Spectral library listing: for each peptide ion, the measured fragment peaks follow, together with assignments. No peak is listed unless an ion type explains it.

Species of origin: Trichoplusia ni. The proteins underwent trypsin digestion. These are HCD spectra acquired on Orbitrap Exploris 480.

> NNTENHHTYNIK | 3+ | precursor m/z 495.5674
129.103 ... 999 y1-H2O
130.087 ... 686 y1-NH3
136.077 ... 138 imm Y
147.114 ... 990 y1
201.100 ... 130 a2
212.068 ... 415 b2-NH3
216.100 ... 115 internal-NT
229.095 ... 265 b2
260.199 ... 315 y2
278.116 ... 114 internal-YN
374.241 ... 188 y3
379.206 ... 158 y6-H2O^2
388.211 ... 293 y6^2
456.741 ... 268 y7^2
513.762 ... 379 y8^2
516.222 ... 120 internal-HTYN
537.307 ... 314 y4
547.233 ... 123 b9-H2O^2
569.279 ... 242 y9-H2O^2
569.779 ... 298 y9-H2O^2 isotope
578.286 ... 308 y9^2
620.298 ... 160 y10-NH3^2
628.809 ... 484 y10^2
638.355 ... 607 y5
677.320 ... 185 y11-NH3^2
685.831 ... 153 y11^2
757.406 ... 116 y6-H2O
775.416 ... 513 y6
912.476 ... 116 y7
Estimated probability: 99%

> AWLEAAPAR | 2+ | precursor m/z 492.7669
159.093 ... 75 imm W
175.121 ... 119 y1
215.141 ... 63 internal-LE-CO
230.130 ... 380 a2
243.136 ... 78 internal-LE
258.125 ... 739 b2
314.173 ... 63 internal-LEA
326.184 ... 187 y3-NH3
343.211 ... 122 y3
371.211 ... 41 b3
414.249 ... 187 y4
485.286 ... 494 y5
596.317 ... 82 y6-H2O
614.329 ... 725 y6
709.405 ... 48 y7-H2O
727.414 ... 999 y7
Estimated probability: 99%

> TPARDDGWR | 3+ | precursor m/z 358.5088
141.103 ... 46 internal-PA-CO
158.093 ... 57 y1-NH3
159.093 ... 60 imm W
169.098 ... 25 internal-PA
171.114 ... 67 a2
175.120 ... 180 y1
199.109 ... 15 b2
216.114 ... 11 internal-GW-CO
244.110 ... 14 internal-GW
324.828 ... 527 y8^3
325.201 ... 17 internal-PAR
343.174 ... 17 internal-ARD
361.202 ... 24 y2
394.180 ... 18 y6-NH3^2
402.693 ... 86 y6^2
418.222 ... 247 y3
429.207 ... 34 y7-H2O^2
429.700 ... 23 y7-NH3^2
438.212 ... 989 y7^2
440.227 ... 40 internal-PARD
458.202 ... 73 internal-ARDD
477.734 ... 20 y8-H2O^2
478.227 ... 94 y8-NH3^2
486.739 ... 999 y8^2
533.250 ... 81 y4
555.256 ... 105 internal-PARDD
612.279 ... 45 internal-PARDDG
630.270 ... 15 y5-H2O
648.278 ... 86 y5
787.352 ... 39 y6-NH3
858.391 ... 76 y7-NH3
Estimated probability: 99%